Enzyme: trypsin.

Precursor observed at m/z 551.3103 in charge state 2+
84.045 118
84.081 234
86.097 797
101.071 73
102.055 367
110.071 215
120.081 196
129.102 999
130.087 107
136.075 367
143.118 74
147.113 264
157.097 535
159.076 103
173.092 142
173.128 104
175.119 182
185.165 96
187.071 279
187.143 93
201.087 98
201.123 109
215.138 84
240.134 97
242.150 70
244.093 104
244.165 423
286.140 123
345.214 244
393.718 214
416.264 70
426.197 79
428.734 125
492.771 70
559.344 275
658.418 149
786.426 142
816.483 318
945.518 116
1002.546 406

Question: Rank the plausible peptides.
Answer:
1) VGEGTVTLTPK | almost certain, 99%

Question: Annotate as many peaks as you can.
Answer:
- 147.113: y1
- 244.165: y2
- 345.214: y3
- 559.344: y5
- 658.418: y6
- 816.483: y8
- 945.518: y9
- 1002.546: y10
- 157.097: b2
- 286.140: b3
- 130.087: y1-NH3
- 492.771: y10-H2O++
- 426.197: b5-H2O
- 129.102: a2
- 159.076: GT internal
- 173.128: TV-CO internal
- 187.071: GE internal
- 187.143: TL-CO internal
- 201.123: TV internal
- 215.138: TL internal
- 244.093: GEG internal
- 84.045: imm. E-H2O
- 84.081: imm. K-NH3
- 86.097: imm. L/I
- 102.055: imm. E

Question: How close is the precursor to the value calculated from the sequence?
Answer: The calculated m/z is 551.3111, so the error is -1.5 ppm.

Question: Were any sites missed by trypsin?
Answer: No site was missed.

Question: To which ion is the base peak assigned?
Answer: You are looking at a2 at m/z 129.102, which corresponds to the first 2 residues (VG), charge 1+, minus CO.

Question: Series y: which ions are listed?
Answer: y1, y2, y3, y5, y6, y8, y9 and y10.